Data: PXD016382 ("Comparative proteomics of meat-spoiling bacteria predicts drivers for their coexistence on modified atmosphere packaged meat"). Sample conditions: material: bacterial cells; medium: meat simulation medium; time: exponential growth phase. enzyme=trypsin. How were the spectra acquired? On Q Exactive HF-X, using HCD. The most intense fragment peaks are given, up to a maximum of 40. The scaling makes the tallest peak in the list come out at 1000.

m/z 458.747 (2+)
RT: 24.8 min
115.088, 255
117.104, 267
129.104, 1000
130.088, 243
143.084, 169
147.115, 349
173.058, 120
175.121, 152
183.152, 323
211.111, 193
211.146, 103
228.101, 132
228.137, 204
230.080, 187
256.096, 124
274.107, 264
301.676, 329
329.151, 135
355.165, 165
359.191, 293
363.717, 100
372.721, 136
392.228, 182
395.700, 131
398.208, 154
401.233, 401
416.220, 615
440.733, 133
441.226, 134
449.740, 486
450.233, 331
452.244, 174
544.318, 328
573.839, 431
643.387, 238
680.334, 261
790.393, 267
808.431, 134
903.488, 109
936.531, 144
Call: DGTVKPGDK (firm, 99%)
Monoisotopic mass: 915.4662 Da
Share of listed intensity explained: 53%
Backbone bonds with an ion: 6 of 8
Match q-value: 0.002
Observed mass: 915.479 Da
Cleavage: one end was not made by the enzyme
Order not shown by the fragments: P6-D8
Explained peaks: 147.12: y1, 416.22: y4, 544.32: y5, 643.39: y6, 372.72: y7++, 401.23: y8++, 173.06: b2, 274.11: b3, 129.10: y1-H2O, 130.09: y1-NH3, 398.21: y4-H2O, 363.72: y7-H2O++, 392.23: y8-H2O++, 256.10: b3-H2O, 355.17: b4-H2O, 449.74: parent-H2O++, 450.23: parent-NH3++